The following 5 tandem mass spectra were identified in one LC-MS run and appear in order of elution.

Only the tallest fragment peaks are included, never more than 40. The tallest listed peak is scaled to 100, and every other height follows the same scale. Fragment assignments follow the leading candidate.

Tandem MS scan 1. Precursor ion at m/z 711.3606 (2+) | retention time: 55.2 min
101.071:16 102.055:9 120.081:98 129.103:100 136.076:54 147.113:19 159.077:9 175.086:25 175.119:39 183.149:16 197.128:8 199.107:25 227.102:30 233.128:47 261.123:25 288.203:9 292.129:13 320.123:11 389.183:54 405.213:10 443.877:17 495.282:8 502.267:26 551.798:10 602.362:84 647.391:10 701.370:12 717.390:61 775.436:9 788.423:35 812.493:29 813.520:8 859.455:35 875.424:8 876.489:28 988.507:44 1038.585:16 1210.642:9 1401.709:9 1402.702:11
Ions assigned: Q immonium (101.071) | E immonium (102.055) | F immonium (120.081) | y1 (175.119) | y2 (288.203) | a3 (292.129) | b3 (320.123) | y9^2 (551.798) | y5 (647.391) | y6 (775.436) | y7-CH4SO (812.493) | y7-NH3 (859.455) | y7 (876.489) | y8-NH3 (988.507) | y9-CH4SO (1038.585) | y11-CH4SO (1210.642)
Best match: FGDPETQVLM[+15.9949]LR (fairly high, 85%)

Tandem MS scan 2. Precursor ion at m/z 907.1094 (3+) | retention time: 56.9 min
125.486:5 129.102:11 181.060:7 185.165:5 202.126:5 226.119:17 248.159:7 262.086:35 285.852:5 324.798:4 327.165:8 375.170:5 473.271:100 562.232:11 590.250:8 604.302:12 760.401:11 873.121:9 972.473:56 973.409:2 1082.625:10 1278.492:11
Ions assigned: y1-H2O (129.102) | internal-PQ (226.119) | y2 (248.159) | b2 (262.086) | internal-PQT (327.165) | b3 (375.170) | y4 (473.271) | y5 (604.302) | y7 (760.401) | y9 (972.473)
Best match: NM[+15.9949]ITGAAQM[+15.9949]DGGVLVVSAPDGVMPQTK (fairly high, 90%)

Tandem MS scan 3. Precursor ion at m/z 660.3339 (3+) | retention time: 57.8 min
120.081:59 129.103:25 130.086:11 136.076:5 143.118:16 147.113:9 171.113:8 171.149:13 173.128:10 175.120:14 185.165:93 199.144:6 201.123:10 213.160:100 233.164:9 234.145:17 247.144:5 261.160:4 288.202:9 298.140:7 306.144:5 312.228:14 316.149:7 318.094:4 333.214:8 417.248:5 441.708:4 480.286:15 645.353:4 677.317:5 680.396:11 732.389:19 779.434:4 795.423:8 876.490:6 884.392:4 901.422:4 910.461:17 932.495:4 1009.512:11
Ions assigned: F immonium (120.081) | y1 (175.120) | y2 (288.202) | internal-IDS-H2O (298.140) | internal-IDS (316.149) | internal-DSD (318.094) | y3 (417.248) | b8-H2O^2 (441.708) | y5 (645.353) | y6 (732.389) | y8 (932.495)
Best match: QANRIDSDFSLSLDEIR (fairly high, 90%)
Looks chimeric with: VLVVDDSIFVSK (2+, m/z 660.88): y1 (147.113) | b2 (213.160) | y2 (234.145) | b3 (312.228) | y3 (333.214) | y6 (680.396) | y7 (795.423) | y9 (1009.512)

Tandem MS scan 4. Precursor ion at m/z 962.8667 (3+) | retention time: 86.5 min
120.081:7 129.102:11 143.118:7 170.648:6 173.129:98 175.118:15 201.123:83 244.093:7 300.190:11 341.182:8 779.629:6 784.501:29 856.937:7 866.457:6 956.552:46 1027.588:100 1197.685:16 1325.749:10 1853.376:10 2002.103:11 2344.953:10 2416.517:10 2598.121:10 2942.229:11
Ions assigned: F immonium (120.081) | a2 (173.129) | y1 (175.118) | b2 (201.123) | internal-DQ (244.093) | b3 (300.190) | y7 (784.501) | y9 (956.552) | y10 (1027.588) | y12 (1197.685) | y13 (1325.749)
Best match: TVVTGIEMFNKLLDQGIAGDNVGLLLR (fairly high, 90%)

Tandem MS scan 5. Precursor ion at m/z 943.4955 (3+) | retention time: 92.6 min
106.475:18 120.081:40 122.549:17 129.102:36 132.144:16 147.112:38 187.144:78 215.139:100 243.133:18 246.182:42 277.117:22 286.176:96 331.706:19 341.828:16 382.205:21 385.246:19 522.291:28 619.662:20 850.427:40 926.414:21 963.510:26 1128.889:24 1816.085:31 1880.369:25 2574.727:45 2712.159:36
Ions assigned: F immonium (120.081) | y1-H2O (129.102) | y1 (147.112) | a2 (187.144) | b2 (215.139) | internal-LE (243.133) | y2 (246.182) | internal-FE (277.117) | b3 (286.176) | b4 (385.246) | y4 (522.291) | y8 (850.427) | y9 (963.510)
Best match: TIAVYDLGGGTFDISILELGDGVFEVK (fairly high, 90%)

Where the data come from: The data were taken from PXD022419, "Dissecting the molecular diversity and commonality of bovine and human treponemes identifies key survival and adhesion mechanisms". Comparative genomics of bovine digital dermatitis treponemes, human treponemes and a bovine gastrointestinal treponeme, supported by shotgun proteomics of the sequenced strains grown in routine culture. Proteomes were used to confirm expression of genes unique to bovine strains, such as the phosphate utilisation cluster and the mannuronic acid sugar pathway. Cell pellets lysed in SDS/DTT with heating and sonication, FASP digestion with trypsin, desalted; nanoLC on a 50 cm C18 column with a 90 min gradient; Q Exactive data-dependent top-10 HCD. Recorded for this sample: material: cell pellet. The proteins had been digested by trypsin. The instrument was Q Exactive.